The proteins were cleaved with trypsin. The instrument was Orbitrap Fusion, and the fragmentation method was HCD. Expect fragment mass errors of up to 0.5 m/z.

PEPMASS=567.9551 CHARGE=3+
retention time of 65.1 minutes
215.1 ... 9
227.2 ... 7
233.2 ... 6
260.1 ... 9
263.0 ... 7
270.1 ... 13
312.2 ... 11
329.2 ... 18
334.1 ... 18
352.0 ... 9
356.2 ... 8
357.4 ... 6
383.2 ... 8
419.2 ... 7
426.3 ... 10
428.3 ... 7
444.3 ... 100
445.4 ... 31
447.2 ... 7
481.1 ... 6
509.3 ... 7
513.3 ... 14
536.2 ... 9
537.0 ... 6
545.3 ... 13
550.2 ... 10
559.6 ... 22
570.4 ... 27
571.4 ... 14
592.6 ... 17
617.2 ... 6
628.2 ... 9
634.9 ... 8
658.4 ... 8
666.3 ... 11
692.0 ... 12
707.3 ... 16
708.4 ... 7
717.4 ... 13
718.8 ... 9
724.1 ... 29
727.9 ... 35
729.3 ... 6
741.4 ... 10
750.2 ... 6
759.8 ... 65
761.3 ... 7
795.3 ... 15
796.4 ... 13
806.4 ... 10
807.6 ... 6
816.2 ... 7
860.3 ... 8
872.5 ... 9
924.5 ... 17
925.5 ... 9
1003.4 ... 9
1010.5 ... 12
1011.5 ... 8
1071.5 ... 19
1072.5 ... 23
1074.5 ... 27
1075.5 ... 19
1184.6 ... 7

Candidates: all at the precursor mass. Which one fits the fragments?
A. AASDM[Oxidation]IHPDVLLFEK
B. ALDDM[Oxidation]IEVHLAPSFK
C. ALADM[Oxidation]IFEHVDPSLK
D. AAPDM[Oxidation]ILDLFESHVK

Chosen: C (ALADM[Oxidation]IFEHVDPSLK).

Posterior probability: 99%
Explained peaks: y2 (260.1), y3-H2O (329.2), y4-H2O (426.3), y4 (444.3), y4 isotope (445.4), y9++ (536.2), y6 (658.4), y11++ (666.3), y12++ (724.1), y13++ (759.8), y7 (795.3), y14++ (816.2), y8 (924.5), y8 isotope (925.5), y9 (1071.5), y10 (1184.6)